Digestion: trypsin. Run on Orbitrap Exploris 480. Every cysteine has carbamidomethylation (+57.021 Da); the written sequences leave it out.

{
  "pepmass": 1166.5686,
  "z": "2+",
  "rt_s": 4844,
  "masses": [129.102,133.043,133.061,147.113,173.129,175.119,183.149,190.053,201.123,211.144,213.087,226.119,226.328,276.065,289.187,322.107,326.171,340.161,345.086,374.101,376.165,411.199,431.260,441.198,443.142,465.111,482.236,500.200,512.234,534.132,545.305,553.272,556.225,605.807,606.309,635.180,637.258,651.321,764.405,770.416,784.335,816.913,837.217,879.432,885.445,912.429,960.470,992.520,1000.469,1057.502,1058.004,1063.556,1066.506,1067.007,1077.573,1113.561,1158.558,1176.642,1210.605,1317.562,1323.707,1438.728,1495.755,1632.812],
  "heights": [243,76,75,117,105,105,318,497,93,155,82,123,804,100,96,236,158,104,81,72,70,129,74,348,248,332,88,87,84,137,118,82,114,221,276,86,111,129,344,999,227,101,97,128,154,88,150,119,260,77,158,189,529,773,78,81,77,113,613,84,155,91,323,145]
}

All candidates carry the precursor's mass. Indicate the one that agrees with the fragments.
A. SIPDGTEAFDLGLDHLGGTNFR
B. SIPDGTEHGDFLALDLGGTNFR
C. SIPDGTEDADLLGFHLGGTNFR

Option B: SIPDGTEHGDFLALDLGGTNFR. Series b and y, matched ions: 8 for A, 15 for B and 8 for C.

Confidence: 99%
Identified fragments: 175.119 is y1; 651.321 is y6; 764.405 is y7; 879.432 is y8; 992.520 is y9; 1063.556 is y10; 1176.642 is y11; 1323.707 is y12; 1438.728 is y13; 1495.755 is y14; 1632.812 is y15; 816.913 is y15^2; 960.470 is y18^2; 1066.506 is y20^2; 201.123 is b2; 1057.502 is y20-H2O^2; 173.129 is a2; 326.171 is int IPD; 500.200 is int PDGTE; 637.258 is int PDGTEH; 1058.004 is y20-H2O^2+i; 1067.007 is y20^2+i